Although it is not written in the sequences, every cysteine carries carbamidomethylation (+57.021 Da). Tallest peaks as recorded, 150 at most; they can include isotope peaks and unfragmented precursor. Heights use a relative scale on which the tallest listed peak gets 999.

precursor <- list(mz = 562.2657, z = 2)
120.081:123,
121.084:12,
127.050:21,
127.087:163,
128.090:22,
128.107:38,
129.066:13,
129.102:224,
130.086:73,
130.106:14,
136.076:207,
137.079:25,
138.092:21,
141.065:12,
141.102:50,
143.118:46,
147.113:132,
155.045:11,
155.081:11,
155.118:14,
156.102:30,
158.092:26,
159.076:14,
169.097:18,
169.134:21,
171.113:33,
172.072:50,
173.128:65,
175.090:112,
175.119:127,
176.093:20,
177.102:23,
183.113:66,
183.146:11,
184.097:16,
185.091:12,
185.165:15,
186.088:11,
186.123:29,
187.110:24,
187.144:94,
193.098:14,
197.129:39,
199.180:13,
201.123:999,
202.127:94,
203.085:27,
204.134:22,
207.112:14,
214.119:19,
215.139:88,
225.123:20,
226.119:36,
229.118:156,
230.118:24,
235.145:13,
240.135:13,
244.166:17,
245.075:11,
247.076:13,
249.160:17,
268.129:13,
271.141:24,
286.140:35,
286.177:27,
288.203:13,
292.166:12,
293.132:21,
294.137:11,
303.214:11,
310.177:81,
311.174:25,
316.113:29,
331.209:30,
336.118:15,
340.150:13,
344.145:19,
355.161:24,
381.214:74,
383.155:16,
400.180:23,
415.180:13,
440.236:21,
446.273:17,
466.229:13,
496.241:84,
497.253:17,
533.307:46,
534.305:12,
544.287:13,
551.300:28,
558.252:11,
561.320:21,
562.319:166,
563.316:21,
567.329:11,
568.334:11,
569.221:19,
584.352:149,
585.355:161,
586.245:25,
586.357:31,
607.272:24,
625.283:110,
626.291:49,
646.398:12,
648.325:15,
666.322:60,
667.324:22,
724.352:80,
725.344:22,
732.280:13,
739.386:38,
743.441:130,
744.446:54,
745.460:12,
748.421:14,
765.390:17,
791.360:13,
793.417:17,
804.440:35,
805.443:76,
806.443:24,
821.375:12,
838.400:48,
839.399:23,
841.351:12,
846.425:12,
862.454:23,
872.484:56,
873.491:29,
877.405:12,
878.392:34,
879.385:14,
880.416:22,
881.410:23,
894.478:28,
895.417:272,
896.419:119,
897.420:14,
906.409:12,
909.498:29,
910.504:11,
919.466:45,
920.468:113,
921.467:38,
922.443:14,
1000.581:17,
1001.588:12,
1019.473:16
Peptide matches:
- DLGNVEDAYK (confident)
Elemental formula: C48H74N12O19 | Monoisotopic mass: 1122.5193 Da | Mass error: -2.2 ppm | Explained intensity: 48% | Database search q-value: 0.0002 | Measured neutral mass: 1122.517 Da | Stretches of unproven order: D1-L2
Fragment matches: 129.10 y1-H2O, 130.09 y1-NH3, 130.11 y1-H2O M+1, 136.08 immonium Y, 137.08 immonium Y M+1, 143.12 internal LG-CO, 147.11 y1, 171.11 internal LG, 172.07 internal GN, 186.12 internal NV-CO, 201.12 a2, 202.13 a2 M+1, 214.12 internal NV, 229.12 b2, 245.08 internal ED, 268.13 b3-H2O, 271.14 internal GNV, 286.14 b3, 292.17 y2-H2O, 310.18 y2, 316.11 internal EDA, 344.15 internal VED, 381.21 y3, 383.16 b4-NH3, 400.18 b4, 415.18 internal VEDA, 496.24 y4, 607.27 y5-H2O, 625.28 y5, 626.29 y5 M+1, 724.35 y6, 821.38 y7-NH3, 838.40 y7, 839.40 y7 M+1, 877.41 y8-H2O, 878.39 y8-NH3, 895.42 y8, 896.42 y8 M+1, 897.42 y8 M+2

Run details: Proteolytic enzyme: trypsin. These are HCD spectra acquired on Q Exactive HF.